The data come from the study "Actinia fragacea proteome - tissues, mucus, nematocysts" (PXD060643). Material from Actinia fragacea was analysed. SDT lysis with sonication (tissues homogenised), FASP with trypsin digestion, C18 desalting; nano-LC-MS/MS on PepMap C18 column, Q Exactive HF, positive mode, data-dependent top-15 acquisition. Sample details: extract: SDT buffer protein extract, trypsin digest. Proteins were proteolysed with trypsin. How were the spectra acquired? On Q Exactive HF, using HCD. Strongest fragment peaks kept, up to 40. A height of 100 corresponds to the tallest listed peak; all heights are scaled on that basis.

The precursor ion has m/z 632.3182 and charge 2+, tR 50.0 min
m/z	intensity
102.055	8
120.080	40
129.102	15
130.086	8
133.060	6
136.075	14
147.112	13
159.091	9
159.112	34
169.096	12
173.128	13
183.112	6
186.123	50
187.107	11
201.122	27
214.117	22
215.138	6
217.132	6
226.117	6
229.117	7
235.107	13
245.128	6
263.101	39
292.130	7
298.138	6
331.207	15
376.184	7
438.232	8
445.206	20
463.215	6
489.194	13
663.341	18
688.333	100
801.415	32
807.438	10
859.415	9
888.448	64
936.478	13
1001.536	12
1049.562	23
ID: FDISIGGQDVGR - 90%
Formula: C54H86N16O19
Monoisotopic mass: 1262.6255 Da
Explained intensity: 55%
Backbone bonds with an ion: 5 of 11
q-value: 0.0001
From protein: Peptidyl-prolyl cis-trans isomerase (LOC116290893, A0A6P8HFX2)
Location: 17-28
Neutral mass: 1262.622 Da
Order not fixed by the main ion series: F1-D2, G6-D9, V10-R12
Peaks accounted for:
- immonium F, 120.08
- int(IS-CO), 173.13
- int(IS-H2O), 183.11
- int(IS), 201.12
- int(DI), 229.12
- a2, 235.11
- b2, 263.10
- y3, 331.21
- b3, 376.18
- b4-H2O, 445.21
- b4, 463.22
- y7, 688.33
- y8, 801.42
- y9, 888.45
- y10, 1001.54